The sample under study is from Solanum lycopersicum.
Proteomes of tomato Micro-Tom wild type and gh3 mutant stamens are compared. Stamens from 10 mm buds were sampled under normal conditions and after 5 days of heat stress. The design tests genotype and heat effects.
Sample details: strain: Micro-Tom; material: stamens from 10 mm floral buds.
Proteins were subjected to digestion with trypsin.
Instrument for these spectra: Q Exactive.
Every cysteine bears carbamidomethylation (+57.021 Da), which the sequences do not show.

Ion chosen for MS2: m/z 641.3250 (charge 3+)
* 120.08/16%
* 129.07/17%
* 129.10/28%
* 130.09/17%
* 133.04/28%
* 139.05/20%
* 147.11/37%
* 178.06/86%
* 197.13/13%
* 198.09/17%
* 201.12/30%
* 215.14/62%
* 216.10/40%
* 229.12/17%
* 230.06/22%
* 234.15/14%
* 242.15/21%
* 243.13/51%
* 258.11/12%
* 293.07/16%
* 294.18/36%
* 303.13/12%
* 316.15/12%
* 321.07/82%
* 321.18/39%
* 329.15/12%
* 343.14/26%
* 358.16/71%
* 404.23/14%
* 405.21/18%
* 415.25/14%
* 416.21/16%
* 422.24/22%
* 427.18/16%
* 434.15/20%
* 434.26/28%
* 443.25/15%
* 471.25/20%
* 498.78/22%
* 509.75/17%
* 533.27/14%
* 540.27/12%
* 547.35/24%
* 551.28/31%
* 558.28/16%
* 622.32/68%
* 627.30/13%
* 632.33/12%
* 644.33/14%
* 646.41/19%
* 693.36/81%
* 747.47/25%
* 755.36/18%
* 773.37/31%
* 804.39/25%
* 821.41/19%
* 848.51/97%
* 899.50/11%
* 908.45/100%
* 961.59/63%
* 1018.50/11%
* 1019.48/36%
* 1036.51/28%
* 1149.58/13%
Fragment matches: {"y1+": 147.11, "y2+": 294.18, "y3+": 422.24, "y4+": 551.28, "y5+": 622.32, "y6+": 693.36, "y7+": 821.41, "y8+": 908.45, "y9+": 1036.51, "y10+": 1149.58, "b2+": 243.13, "b3+": 358.16, "b4+": 471.25, "b5+": 558.28, "b7+": 773.37, "y1-H2O+": 129.10, "y1-NH3+": 130.09, "y3-H2O+": 404.23, "y3-NH3+": 405.21, "y4-H2O+": 533.27, "y7-NH3+": 804.39, "y9-H2O+": 1018.50, "y9-NH3+": 1019.48, "y9-H2O++": 509.75, "b5-H2O+": 540.27, "b6-H2O+": 627.30, "b7-H2O+": 755.36, "a2+": 215.14, "a4+": 443.25, "SQ-H2O internal": 198.09, "LS internal": 201.12, "SQ internal": 216.10, "DL internal": 229.12, "QL internal": 242.15, "EQ internal": 258.11, "SSQ internal": 303.13, "DLS internal": 316.15, "AEQ internal": 329.15, "immonium F": 120.08}
Rank 1: IEDLSSQLQSQAAEQFK
P(correct): 90%
Elemental formula: C82H132N22O31
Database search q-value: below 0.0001
Residues the ladder does not order: I1-E2, S6-Q7